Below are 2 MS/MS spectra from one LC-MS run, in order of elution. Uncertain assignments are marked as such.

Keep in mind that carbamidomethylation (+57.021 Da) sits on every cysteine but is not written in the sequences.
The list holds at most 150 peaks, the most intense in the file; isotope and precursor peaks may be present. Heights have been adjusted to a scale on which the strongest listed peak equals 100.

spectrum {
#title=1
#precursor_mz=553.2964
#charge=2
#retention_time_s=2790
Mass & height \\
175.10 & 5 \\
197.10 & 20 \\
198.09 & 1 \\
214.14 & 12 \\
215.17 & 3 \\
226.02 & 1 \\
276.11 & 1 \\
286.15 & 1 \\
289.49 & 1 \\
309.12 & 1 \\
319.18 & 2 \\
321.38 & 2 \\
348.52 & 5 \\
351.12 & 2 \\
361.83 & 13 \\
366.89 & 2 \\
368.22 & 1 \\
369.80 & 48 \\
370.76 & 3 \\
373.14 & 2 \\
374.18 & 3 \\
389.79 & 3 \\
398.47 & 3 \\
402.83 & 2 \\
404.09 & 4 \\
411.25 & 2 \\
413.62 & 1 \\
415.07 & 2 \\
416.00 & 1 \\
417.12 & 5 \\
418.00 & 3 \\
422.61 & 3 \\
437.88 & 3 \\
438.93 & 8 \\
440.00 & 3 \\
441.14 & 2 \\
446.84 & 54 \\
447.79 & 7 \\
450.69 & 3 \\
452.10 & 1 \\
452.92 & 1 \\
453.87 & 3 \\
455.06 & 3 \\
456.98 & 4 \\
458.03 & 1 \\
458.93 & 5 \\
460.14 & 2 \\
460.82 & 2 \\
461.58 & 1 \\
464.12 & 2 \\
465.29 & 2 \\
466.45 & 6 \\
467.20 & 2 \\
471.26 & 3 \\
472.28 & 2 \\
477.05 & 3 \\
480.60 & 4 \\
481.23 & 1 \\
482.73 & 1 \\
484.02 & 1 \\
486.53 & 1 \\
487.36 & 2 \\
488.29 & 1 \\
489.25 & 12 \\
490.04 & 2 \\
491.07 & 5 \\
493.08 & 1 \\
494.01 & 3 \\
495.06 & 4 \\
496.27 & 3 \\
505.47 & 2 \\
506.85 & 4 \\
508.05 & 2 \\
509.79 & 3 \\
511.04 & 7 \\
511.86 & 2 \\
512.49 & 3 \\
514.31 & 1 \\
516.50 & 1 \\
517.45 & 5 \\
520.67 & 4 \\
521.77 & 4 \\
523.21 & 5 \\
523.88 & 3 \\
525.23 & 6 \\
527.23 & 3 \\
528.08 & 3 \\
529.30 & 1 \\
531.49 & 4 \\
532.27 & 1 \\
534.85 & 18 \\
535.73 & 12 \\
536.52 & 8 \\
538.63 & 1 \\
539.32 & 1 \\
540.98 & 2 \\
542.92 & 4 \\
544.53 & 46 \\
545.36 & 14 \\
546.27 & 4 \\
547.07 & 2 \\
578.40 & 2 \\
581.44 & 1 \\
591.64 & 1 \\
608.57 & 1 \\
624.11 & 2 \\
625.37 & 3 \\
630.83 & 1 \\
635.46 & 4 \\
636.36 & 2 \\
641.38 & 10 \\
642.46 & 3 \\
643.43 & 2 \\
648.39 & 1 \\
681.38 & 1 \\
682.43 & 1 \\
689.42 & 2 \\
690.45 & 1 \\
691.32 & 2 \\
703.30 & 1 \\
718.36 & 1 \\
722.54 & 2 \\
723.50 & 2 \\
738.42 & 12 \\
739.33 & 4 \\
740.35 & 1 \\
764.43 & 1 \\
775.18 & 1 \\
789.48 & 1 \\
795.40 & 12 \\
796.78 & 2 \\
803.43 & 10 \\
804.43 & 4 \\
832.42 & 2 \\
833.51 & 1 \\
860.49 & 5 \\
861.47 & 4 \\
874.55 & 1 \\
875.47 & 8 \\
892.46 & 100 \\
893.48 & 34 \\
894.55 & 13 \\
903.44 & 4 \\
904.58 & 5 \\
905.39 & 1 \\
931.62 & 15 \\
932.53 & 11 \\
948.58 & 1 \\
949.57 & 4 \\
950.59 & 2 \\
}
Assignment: unassigned

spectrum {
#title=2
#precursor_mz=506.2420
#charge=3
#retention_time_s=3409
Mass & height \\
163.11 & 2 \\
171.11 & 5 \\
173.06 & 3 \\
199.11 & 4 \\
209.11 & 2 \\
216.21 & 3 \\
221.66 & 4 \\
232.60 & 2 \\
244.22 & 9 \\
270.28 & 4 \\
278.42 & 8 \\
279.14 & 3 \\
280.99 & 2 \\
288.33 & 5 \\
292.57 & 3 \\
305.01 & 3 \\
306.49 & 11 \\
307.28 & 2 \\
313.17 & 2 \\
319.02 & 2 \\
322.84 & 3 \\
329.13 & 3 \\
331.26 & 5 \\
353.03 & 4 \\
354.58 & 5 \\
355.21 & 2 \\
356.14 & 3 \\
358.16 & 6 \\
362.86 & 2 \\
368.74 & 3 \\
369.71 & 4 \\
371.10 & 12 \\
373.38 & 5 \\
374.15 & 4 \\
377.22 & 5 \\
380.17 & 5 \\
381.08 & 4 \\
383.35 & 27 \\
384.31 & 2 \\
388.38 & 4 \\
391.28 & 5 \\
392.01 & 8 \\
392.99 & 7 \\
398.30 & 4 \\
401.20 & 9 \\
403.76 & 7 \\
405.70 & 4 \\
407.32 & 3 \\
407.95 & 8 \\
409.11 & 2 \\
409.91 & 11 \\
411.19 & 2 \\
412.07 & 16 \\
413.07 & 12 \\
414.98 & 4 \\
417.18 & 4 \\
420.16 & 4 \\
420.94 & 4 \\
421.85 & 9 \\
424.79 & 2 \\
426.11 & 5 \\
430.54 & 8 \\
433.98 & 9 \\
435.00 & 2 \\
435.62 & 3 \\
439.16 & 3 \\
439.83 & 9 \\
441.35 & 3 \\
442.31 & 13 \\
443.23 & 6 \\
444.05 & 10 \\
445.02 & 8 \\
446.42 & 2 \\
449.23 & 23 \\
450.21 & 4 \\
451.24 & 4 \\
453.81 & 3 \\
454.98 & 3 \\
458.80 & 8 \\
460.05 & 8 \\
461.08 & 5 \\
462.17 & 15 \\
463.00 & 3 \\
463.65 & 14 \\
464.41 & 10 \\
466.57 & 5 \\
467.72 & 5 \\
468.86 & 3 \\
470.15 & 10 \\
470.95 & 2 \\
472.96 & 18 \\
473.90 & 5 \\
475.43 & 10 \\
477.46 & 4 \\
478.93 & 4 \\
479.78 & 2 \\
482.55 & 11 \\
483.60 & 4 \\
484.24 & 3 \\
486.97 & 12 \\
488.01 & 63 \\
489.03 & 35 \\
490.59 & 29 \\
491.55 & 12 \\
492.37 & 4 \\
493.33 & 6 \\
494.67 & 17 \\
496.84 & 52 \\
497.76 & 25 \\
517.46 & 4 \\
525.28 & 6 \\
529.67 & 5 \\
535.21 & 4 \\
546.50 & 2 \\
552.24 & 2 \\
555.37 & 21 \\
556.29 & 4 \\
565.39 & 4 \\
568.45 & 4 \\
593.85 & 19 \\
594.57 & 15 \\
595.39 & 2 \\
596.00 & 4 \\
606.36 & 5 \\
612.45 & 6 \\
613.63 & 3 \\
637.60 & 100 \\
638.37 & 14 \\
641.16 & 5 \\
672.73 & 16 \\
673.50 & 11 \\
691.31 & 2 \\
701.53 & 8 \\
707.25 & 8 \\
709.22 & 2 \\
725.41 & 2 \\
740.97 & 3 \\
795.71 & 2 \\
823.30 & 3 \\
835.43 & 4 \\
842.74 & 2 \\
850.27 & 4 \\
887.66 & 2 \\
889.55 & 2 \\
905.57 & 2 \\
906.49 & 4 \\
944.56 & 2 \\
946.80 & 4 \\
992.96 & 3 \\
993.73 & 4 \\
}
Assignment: DGASGHP(+15.99)GPIGP(+15.99)P(+15.99)GPR (prob. 45%); DGASGHP(+15.99)GPIGP(+15.99)PGP(+15.99)R (prob. 20%); DGASGHP(+15.99)GPIGPP(+15.99)GP(+15.99)R (prob. 5%)
What each peak is under the best match: [(173.06, "b2"), (244.22, "b3"), (278.42, "y5++"), (331.26, "b4"), (412.07, "y8++"), (442.31, "y4"), (449.23, "y14+++"), (472.96, "b11-H2O++"), (496.84, "y10++"), (525.28, "b6"), (555.37, "y5"), (556.29, "y5 isotope"), (593.85, "y12++"), (612.45, "y6"), (637.60, "y13++"), (701.53, "y15++"), (725.41, "y7"), (905.57, "b10")]

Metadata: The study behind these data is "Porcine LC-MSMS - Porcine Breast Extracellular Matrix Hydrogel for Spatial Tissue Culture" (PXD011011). Organism(s): Sus scrofa domesticus. Conditions of this sample: material: decellularized breast fatty tissue extracellular matrix. Peptides were produced with trypsin as the protease. The mass spectrometer was LTQ Orbitrap Elite. The fragment scans are low resolution (about ±0.5 m/z).